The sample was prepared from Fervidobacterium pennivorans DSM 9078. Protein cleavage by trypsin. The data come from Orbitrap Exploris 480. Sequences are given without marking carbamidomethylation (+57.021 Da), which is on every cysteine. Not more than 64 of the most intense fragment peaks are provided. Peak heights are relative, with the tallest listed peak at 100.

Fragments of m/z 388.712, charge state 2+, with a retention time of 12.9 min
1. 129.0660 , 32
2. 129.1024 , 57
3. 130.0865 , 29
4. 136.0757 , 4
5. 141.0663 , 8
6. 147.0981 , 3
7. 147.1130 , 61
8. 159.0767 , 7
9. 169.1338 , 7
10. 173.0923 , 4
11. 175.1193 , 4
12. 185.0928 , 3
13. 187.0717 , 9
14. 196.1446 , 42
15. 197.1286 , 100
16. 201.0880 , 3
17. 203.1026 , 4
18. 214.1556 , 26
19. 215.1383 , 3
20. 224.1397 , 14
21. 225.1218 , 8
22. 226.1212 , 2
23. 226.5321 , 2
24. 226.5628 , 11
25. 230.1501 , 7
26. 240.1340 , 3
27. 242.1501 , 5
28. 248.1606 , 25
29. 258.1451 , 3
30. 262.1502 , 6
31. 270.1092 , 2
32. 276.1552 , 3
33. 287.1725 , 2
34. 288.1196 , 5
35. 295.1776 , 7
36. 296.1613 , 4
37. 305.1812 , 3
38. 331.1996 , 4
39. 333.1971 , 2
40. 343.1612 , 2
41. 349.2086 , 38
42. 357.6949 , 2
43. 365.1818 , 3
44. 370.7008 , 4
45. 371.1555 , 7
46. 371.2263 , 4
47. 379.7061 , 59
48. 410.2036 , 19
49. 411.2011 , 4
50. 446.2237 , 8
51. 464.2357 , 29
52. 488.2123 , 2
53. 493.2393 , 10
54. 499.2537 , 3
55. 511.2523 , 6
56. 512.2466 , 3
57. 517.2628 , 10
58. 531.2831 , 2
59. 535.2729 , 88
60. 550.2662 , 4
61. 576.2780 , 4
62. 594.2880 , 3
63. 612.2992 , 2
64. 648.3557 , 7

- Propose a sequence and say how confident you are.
  QIADTTK - almost certain, 99%

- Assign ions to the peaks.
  {"535.2729": "y5", "147.1130": "y1", "379.7061": "p-H2O²⁺", "129.1024": "y1-H2O", "349.2086": "y3", "130.0865": "y1-NH3", "464.2357": "y4", "214.1556": "a2", "248.1606": "y2", "410.2036": "b4-H2O", "224.1397": "b2-H2O", "517.2628": "y5-H2O", "187.0717": "internal-AD", "225.1218": "b2-NH3", "446.2237": "y4-H2O", "230.1501": "y2-H2O", "295.1776": "b3-H2O", "648.3557": "y6", "159.0767": "internal-AD-CO", "511.2523": "b5-H2O", "288.1196": "internal-ADT", "242.1501": "b2", "331.1996": "y3-H2O", "296.1613": "b3-NH3", "203.1026": "internal-TT", "185.0928": "internal-TT-H2O", "612.2992": "b6-H2O", "270.1092": "internal-ADT-H2O"}

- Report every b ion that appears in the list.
  b2.